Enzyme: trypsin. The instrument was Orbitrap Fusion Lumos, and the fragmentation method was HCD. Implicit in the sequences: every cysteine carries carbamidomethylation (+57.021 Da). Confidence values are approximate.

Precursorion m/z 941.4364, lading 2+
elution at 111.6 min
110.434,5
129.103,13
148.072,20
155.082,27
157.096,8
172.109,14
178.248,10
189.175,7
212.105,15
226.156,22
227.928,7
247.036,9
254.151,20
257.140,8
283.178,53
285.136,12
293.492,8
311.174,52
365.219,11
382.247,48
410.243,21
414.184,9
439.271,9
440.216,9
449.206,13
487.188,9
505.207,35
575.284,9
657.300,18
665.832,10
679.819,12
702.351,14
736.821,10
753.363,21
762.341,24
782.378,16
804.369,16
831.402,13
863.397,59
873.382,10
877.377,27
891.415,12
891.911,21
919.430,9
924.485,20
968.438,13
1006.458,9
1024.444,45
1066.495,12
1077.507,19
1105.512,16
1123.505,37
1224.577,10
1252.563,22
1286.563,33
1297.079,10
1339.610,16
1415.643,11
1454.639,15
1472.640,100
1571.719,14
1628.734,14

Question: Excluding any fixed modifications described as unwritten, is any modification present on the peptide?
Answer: No, there is none to report.

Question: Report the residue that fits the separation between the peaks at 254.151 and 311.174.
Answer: The step is 57.023; glycine (G) has residue mass 57.021 and matches it.

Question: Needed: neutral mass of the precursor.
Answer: 1880.858 Da, which is the difference m/z − 1.00728 multiplied by 2.

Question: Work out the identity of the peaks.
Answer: 505.207 y4; 762.341 y6 +KE; 877.377 y7 +D; 1024.444 y8 +F; 1123.505 y9 +V; 1286.563 y10 +Y; 1415.643 y11 +E; 1472.640 y12 +G; 736.821 y12^2; 1571.719 y13 +V; 1628.734 y14 +G; 863.397 y15^2 +P; 891.911 y16^2 +G; 157.096 b2 +VG; 254.151 b3 +P; 311.174 b4 +G; 410.243 b5 +V; 831.402 b15^2; 487.188 y4-18; 1105.512 y9-18; 1454.639 y12-18; 129.103 a2; 226.156 a3; 283.178 a4; 382.247 a5; 155.082 GP internal; 212.105 GPG internal; 257.140 HF-28 internal; 285.136 HF internal; 440.216 PGVGE internal; 449.206 VGEY internal

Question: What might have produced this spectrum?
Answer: VGPGVGEYVFDKEHFSD (99%)

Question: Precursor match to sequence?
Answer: That is an error of +0.1 ppm, since the calculated m/z is 941.4363.

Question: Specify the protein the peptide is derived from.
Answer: Ferritin (ftn-2, Q9TYS3), residues 154 to 170.

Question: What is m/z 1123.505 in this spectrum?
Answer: You are looking at y9 at m/z 1123.505, which corresponds to the last 9 residues (VFDKEHFSD), charge 1+.